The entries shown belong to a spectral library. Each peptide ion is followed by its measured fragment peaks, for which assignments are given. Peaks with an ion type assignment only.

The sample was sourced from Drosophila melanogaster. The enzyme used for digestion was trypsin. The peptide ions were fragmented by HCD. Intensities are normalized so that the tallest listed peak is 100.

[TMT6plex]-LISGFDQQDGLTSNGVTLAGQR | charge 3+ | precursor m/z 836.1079
(862.489, 100) = b6 | (230.171, 80) = tag ion |
(120.081, 70) = immonium F | (175.119, 69) = y1 |
(600.393, 67) = b4 | (747.461, 62) = b5 |
(801.459, 62) = y8 | (343.255, 53) = b1 |
(1103.584, 45) = y11 | (456.339, 41) = b2 |
(645.369, 39) = y6 | (990.549, 37) = b7 |
(244.093, 33) = int DQ | (719.467, 32) = a5 |
(543.372, 31) = b3 | (1002.538, 27) = y10 |
(431.238, 26) = y4 | (315.260, 18) = a1 |
(360.200, 16) = y3 | (303.178, 15) = y2 |
(215.140, 15) = int LT | (258.145, 15) = int ISG |
(1290.652, 14) = b10 | (240.135, 14) = int ISG-18 |
(544.321, 12) = y5 | (263.103, 11) = int FD |
(1233.632, 11) = b9 | (915.505, 10) = y9 |
(158.093, 10) = y1-17 | (286.152, 10) = y2-17 |
(407.158, 10) = int SGFD | (582.384, 10) = b4-18 |
(286.140, 9) = int DGL | (272.161, 9) = int GLT |
(112.087, 9) = immonium R-17 | (197.129, 9) = int LT-18
Reliability: confident

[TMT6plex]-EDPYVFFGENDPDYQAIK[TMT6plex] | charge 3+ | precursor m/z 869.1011
(474.240, 100) = b2 | (120.081, 75) = immonium F |
(376.276, 57) = y1 | (230.170, 55) = tag ion |
(734.357, 51) = b4 | (213.087, 39) = int DP |
(560.397, 32) = y3 | (833.424, 30) = b5 |
(489.360, 29) = y2 | (136.076, 29) = immonium Y |
(706.363, 26) = a4 | (571.294, 23) = b3 |
(805.430, 21) = a5 | (359.213, 20) = b1 |
(185.092, 15) = int DP-28 | (980.492, 11) = b6 |
(187.072, 11) = int GE | (267.149, 10) = int FF-28 |
(671.428, 10) = y4-17 | (376.150, 10) = int DPY |
(331.218, 9) = a1 | (688.456, 8) = y4 |
(292.129, 7) = int YQ | (851.519, 6) = y5 |
(456.229, 5) = b2-18 | (295.144, 5) = int FF |
(159.077, 5) = int GE-28 | (230.077, 5) = int ND |
(261.124, 4) = int PY | (205.097, 4) = int FG |
(952.495, 4) = a6 | (328.114, 4) = int DPD |
(1063.598, 4) = y7 | (575.245, 4) = int PDYQA
Reliability: confident